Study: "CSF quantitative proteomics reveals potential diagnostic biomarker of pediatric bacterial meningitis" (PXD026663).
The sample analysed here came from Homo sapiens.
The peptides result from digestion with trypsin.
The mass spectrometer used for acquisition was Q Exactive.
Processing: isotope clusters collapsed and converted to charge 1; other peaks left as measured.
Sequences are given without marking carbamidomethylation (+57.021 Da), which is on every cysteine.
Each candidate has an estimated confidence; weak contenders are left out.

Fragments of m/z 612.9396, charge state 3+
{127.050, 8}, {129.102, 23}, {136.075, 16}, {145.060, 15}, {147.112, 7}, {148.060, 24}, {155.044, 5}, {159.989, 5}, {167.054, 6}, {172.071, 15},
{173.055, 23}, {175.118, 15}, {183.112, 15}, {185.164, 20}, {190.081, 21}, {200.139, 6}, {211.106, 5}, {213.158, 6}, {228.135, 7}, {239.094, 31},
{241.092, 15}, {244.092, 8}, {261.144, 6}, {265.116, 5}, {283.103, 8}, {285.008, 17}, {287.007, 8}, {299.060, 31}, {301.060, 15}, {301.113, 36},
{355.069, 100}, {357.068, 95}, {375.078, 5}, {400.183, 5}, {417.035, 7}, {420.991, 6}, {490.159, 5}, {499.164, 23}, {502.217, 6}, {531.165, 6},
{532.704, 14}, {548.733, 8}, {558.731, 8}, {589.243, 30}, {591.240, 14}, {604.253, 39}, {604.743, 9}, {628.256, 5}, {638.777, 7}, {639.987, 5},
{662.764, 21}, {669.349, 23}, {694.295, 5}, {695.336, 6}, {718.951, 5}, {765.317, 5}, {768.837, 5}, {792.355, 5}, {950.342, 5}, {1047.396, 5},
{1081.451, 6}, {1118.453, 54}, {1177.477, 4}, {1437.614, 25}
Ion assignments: 301.113: b3+, 1437.614: y12+, 148.060: y1+, 173.055: b2+, 662.764: y11++, 145.060: a2+, 283.103: b3-H2O+, 1081.451: y9+, 261.144: y2+, 155.044: b2-H2O+, 400.183: b4+, 768.837: y13++, 628.256: y5+, 765.317: y6+
Candidates, best first:
#1 DGQVINETSQHHDDLE (99%)
PTMs: none
Error: +2.6 ppm
Bonds covered: 9 of 15
Taxon: Homo sapiens
Precursor neutral mass: 1835.797 Da
Stretches of unproven order: D1-G2, N6-E7, T8-Q10, H12-D14